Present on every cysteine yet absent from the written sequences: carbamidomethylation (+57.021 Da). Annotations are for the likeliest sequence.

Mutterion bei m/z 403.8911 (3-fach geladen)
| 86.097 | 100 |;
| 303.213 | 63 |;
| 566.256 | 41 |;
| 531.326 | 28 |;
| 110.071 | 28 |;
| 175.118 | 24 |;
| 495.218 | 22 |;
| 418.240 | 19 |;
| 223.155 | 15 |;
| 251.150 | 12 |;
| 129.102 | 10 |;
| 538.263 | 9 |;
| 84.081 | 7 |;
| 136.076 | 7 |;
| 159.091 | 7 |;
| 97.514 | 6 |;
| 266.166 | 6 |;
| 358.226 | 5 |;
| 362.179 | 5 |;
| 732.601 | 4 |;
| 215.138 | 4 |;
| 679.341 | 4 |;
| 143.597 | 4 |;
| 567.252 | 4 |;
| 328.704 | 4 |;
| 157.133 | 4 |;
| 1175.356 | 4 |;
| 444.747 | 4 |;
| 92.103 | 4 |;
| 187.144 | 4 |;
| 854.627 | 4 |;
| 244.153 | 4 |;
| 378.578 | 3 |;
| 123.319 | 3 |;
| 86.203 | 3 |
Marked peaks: y1 +R = 175.118 | y2 +K = 303.213 | y3 +D = 418.240 | y4 +L = 531.326 | y4 2+ = 266.166 | y6 2+ +AI = 358.226 | b2 +HI = 251.150 | b4 +ED = 495.218 | b5 +A = 566.256 | b6 +I = 679.341 | y2-NH3 2+ = 143.597 | b3-H2O = 362.179 | a2 = 223.155 | a5 = 538.263 | immonium K-NH3 = 84.081 | immonium L/I = 86.097 | immonium H = 110.071
Sequence: HIEDAILDKR 0.99
Calculated monoisotopic mass: 1208.6513 Da; Precursor mass error: +0.1 ppm; Backbone bonds with an ion: 7 of 9; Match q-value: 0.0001; Measured neutral mass: 1208.651 Da; Stretches of unproven order: H1-I2, E3-D4

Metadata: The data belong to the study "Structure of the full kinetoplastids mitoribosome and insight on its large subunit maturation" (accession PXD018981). Organisms in this study: Leishmania tarentolae and Trypanosoma cruzi cruzi. Digest: trypsin. Recorded on Q Exactive.